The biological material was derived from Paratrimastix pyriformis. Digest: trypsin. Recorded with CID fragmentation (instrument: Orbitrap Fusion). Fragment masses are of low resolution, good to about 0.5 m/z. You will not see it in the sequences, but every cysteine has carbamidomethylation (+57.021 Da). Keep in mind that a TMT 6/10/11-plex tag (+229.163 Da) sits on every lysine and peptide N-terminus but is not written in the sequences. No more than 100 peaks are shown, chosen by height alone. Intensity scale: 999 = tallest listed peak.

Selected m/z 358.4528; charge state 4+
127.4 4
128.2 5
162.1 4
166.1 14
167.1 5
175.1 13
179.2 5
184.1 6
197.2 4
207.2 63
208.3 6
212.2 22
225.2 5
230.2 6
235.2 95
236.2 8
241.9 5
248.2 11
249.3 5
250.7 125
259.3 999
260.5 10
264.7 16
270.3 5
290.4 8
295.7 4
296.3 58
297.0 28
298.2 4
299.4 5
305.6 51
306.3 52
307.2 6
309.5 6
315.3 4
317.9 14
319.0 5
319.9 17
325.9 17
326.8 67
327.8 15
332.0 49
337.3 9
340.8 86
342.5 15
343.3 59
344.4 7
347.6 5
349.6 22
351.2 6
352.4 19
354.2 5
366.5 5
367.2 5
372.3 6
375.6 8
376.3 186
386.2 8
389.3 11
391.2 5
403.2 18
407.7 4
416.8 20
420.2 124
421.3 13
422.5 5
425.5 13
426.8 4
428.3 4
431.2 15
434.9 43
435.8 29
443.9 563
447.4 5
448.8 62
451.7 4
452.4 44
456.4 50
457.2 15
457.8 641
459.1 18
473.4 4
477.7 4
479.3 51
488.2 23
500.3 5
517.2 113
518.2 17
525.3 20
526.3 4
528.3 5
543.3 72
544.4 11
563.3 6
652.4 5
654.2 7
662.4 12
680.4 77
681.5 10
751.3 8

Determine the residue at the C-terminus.
The residue is arginine (R).

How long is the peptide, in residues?
10 residues in total.

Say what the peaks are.
| m/z | ion |
|---|---|
| 306.3 | y2 +MR |
| 420.2 | y3 +N |
| 517.2 | y4 +P |
| 259.3 | y4++ |
| 376.3 | y6++ +PH |
| 488.2 | y8++ +SH |
| 343.3 | b1 +L |
| 456.4 | b2 +L |
| 543.3 | b3 +S |
| 680.4 | b4 +H |
| 340.8 | b4++ |
| 457.8 | b6++ +PH |
| 448.8 | b6-H2O++ |
| 421.3 | y3 isotope |
| 457.2 | b2 isotope |
| 518.2 | y4 isotope |
| 544.4 | b3 isotope |
| 681.5 | b4 isotope |

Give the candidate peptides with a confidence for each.
LLSHPHPNMR (prob. 0.99)

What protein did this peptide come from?
ornithine decarboxylase (PAPYR_3205, A0ABQ8UN30), residues 144 to 153.

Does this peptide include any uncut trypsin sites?
No missed sites.